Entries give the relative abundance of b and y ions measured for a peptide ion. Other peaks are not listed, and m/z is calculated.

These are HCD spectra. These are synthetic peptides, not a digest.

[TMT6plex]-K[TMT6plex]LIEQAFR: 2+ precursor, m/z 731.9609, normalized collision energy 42
#1 175.119 = 100 [y(1)]
#2 322.187 = 11 [y(2)]
#3 393.224 = 14 [y(3)]
#4 471.823 = 55 [b(4)^2]
#5 521.283 = 50 [y(4)]
#6 535.852 = 62 [b(5)^2]
#7 571.371 = 16 [b(6)^2]
#8 587.428 = 89 [b(1)]
#9 644.905 = 4 [b(7)^2]
#10 650.326 = 6 [y(5)]
#11 700.512 = 36 [b(2)]
#12 763.410 = 10 [y(6)]
#13 813.596 = 17 [b(3)]
#14 876.494 = 17 [y(7)]
#15 942.639 = 19 [b(4)]
#16 1070.697 = 9 [b(5)]
#17 1141.734 = 6 [b(6)]
#18 1288.803 = 24 [b(7)]

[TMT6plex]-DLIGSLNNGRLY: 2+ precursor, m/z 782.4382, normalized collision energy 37
#1 182.081 = 5 [y(1)]
#2 295.165 = 8 [y(2)]
#3 345.197 = 100 [b(1)]
#4 451.266 = 4 [y(3)]
#5 458.281 = 87 [b(2)]
#6 508.288 = 10 [y(4)]
#7 571.365 = 54 [b(3)]
#8 622.331 = 8 [y(5)]
#9 628.387 = 30 [b(4)]
#10 635.359 = 57 [b(10)^2]
#11 691.901 = 12 [b(11)^2]
#12 715.419 = 51 [b(5)]
#13 736.374 = 12 [y(6)]
#14 828.503 = 25 [b(6)]
#15 849.458 = 9 [y(7)]
#16 936.490 = 13 [y(8)]
#17 942.546 = 25 [b(7)]
#18 993.511 = 80 [y(9)]
#19 1056.589 = 15 [b(8)]
#20 1106.595 = 48 [y(10)]
#21 1113.610 = 12 [b(9)]
#22 1219.679 = 75 [y(11)]

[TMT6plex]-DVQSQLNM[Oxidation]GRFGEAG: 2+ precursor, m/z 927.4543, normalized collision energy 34
#1 147.076 = 4 [y(2)]
#2 345.197 = 100 [b(1)]
#3 444.266 = 40 [b(2)]
#4 480.209 = 3 [y(5)]
#5 572.324 = 45 [b(3)]
#6 636.310 = 6 [y(6)]
#7 659.356 = 19 [b(4)]
#8 687.854 = 3 [b(10)^2]
#9 693.331 = 21 [y(7)]
#10 787.415 = 36 [b(5)]
#11 854.420 = 4 [b(13)^2]
#12 889.938 = 2 [b(14)^2]
#13 900.499 = 27 [b(6)]
#14 954.410 = 2 [y(9)]
#15 1014.542 = 15 [b(7)]
#16 1067.494 = 3 [y(10)]
#17 1161.577 = 2 [b(8)]
#18 1218.599 = 20 [b(9)]
#19 1410.643 = 2 [y(13)]
#20 1509.711 = 2 [y(14)]

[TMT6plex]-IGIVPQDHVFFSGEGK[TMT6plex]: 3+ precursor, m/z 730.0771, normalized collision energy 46
#1 343.254 = 18 [b(1)]
#2 376.276 = 11 [y(1)]
#3 400.276 = 48 [b(2)]
#4 433.297 = 20 [y(2)]
#5 513.360 = 100 [b(3)]
#6 545.316 = 6 [b(8)^2]
#7 562.340 = 5 [y(3)]
#8 612.428 = 87 [b(4)]
#9 619.361 = 10 [y(4)]
#10 706.393 = 15 [y(5)]
#11 837.540 = 6 [b(6)]
#12 853.462 = 7 [y(6)]
#13 952.567 = 27 [b(7)]
#14 1000.530 = 7 [y(7)]
#15 1099.599 = 1 [y(8)]

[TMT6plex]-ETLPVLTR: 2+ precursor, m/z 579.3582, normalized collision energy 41
#1 175.119 = 55 [y(1)]
#2 276.167 = 8 [y(2)]
#3 359.213 = 22 [b(1)]
#4 389.251 = 5 [y(3)]
#5 460.260 = 40 [b(2)]
#6 488.319 = 1 [y(4)]
#7 573.345 = 100 [b(3)]
#8 585.372 = 24 [y(5)]
#9 670.397 = 15 [b(4)]
#10 698.456 = 9 [y(6)]
#11 769.466 = 46 [b(5)]
#12 799.504 = 22 [y(7)]
#13 882.550 = 8 [b(6)]

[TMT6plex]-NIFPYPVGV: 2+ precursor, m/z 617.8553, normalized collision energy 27
#1 175.108 = 6 [y(2)]
#2 274.176 = 2 [y(3)]
#3 344.213 = 1 [b(1)]
#4 371.229 = 45 [y(4)]
#5 457.297 = 7 [b(2)]
#6 604.366 = 31 [b(3)]
#7 631.345 = 4 [y(6)]
#8 701.418 = 3 [b(4)]
#9 864.482 = 100 [b(5)]
#10 1060.603 = 4 [b(7)]
#11 1117.624 = 2 [b(8)]

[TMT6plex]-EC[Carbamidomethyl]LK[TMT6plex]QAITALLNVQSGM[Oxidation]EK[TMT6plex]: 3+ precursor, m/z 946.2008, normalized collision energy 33
#1 376.276 = 26 [y(1)]
#2 495.296 = 6 [b(4)^2]
#3 505.318 = 8 [y(2)]
#4 559.326 = 11 [b(5)^2]
#5 594.844 = 24 [b(6)^2]
#6 651.386 = 33 [b(7)^2]
#7 652.354 = 5 [y(3)]
#8 701.910 = 34 [b(8)^2]
#9 709.375 = 9 [y(4)]
#10 737.429 = 71 [b(9)^2]
#11 793.971 = 100 [b(10)^2]
#12 796.407 = 27 [y(5)]
#13 850.513 = 64 [b(11)^2]
#14 860.479 = 19 [y(14)^2]
#15 907.534 = 64 [b(12)^2]
#16 924.509 = 31 [y(15)^2]
#17 957.068 = 42 [b(13)^2]
#18 1021.098 = 20 [b(14)^2]
#19 1137.577 = 13 [y(8)]
#20 1250.661 = 7 [y(9)]
#21 1301.765 = 6 [b(7)]

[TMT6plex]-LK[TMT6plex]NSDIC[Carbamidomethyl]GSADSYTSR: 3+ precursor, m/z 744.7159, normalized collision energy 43
#1 175.119 = 27 [y(1)]
#2 262.151 = 6 [y(2)]
#3 343.254 = 11 [b(1)]
#4 350.760 = 5 [b(2)^2]
#5 363.199 = 5 [y(3)]
#6 407.781 = 5 [b(3)^2]
#7 451.297 = 5 [b(4)^2]
#8 508.811 = 100 [b(5)^2]
#9 526.262 = 4 [y(4)]
#10 565.353 = 11 [b(6)^2]
#11 613.294 = 54 [y(5)]
#12 645.368 = 9 [b(7)^2]
#13 673.879 = 9 [b(8)^2]
#14 700.512 = 1 [b(2)]
#15 717.395 = 5 [b(9)^2]
#16 728.321 = 4 [y(6)]
#17 752.913 = 2 [b(10)^2]
#18 799.358 = 3 [y(7)]
#19 810.427 = 12 [b(11)^2]
#20 814.555 = 1 [b(3)]
#21 853.943 = 3 [b(12)^2]
#22 886.390 = 2 [y(8)]
#23 943.412 = 8 [y(9)]
#24 945.447 = 2 [y(15)^2]
#25 1016.614 = 8 [b(5)]
#26 1103.442 = 6 [y(10)]
#27 1216.526 = 6 [y(11)]